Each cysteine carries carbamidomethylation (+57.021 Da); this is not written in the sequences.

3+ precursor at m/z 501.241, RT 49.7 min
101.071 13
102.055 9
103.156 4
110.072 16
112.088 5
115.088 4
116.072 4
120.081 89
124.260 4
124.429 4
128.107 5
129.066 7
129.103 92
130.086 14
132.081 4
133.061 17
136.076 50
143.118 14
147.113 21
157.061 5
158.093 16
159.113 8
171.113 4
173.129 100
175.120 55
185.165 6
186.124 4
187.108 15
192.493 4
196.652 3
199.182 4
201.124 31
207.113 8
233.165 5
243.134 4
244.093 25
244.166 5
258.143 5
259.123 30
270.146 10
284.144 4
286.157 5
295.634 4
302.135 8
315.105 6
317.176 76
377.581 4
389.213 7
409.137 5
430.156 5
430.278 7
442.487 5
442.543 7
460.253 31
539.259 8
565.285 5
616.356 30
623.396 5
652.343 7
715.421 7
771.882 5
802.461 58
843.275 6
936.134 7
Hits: {"DQADVVNNWAVDR": "90%"}
Mods: none
Chemical formula: C63H96N20O23
Matched intensity: 15%
Cleavages seen: 5 of 12
From protein: Glycerol kinase (glpK, A0A0B7GW15)
Position in protein: 455-467
Neutral mass: 1500.701 Da
Fragment assignments: y1 175.120, y3 389.213, y4 460.253, b2 244.093, b4 430.156, y1-NH3 158.093, immonium Q 101.071, immonium R-NH3 112.088

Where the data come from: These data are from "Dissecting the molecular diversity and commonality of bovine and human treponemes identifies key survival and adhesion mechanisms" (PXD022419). The proteins underwent trypsin digestion. The data come from Q Exactive.